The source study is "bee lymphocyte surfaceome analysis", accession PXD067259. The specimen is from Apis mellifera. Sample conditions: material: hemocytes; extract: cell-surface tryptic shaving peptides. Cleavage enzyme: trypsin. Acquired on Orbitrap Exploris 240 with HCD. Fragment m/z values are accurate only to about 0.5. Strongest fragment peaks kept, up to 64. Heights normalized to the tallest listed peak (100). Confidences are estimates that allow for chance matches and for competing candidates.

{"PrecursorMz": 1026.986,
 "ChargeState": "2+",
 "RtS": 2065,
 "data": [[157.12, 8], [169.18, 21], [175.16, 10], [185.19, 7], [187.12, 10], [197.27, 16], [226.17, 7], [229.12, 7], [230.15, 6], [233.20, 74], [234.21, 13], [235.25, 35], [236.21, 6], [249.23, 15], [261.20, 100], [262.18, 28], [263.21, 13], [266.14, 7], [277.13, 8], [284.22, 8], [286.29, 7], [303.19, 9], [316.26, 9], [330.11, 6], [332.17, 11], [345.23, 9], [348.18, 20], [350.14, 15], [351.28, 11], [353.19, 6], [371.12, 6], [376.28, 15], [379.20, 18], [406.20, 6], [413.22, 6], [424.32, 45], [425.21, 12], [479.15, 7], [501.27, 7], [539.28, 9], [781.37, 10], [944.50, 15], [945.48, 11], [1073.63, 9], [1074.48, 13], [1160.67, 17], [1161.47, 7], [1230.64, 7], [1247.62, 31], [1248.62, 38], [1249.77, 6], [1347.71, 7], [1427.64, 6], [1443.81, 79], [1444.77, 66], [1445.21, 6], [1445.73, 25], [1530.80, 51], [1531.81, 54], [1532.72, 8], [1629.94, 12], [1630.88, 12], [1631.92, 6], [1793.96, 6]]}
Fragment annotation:
- y1 +R, 175.16
- y2 +S, 262.18
- y3 +N, 376.28
- y4 +Y, 539.28
- y6 +NQ, 781.37
- y7 +Y, 944.50
- y8 +E, 1073.63
- y9 +S, 1160.67
- y10 +S, 1247.62
- y12 +PV, 1443.81
- y13 +S, 1530.80
- y14 +V, 1629.94
- b2 +FL, 261.20
- b3 +Y, 424.32
- y1-H2O, 157.12
- y10-NH3, 1230.64
- b3-H2O, 406.20
- a2, 233.20
- b3 M+1, 425.21
- y7 M+1, 945.48
- y9 M+1, 1161.47
- y12 M+1, 1444.77
- y13 M+1, 1531.81
- y14 M+1, 1630.88
Putative peptide: FLYVSPVSSEYNQYNSR [99%]
PTMs: none
Calculated monoisotopic mass: 2051.9589 Da
Bonds covered: 13 of 16
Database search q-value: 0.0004
Protein match: Hexamerin 70a (Hex70a, A0A8U0WQF3)
Stretches of unproven order: F1-L2, P6-V7, N12-Q13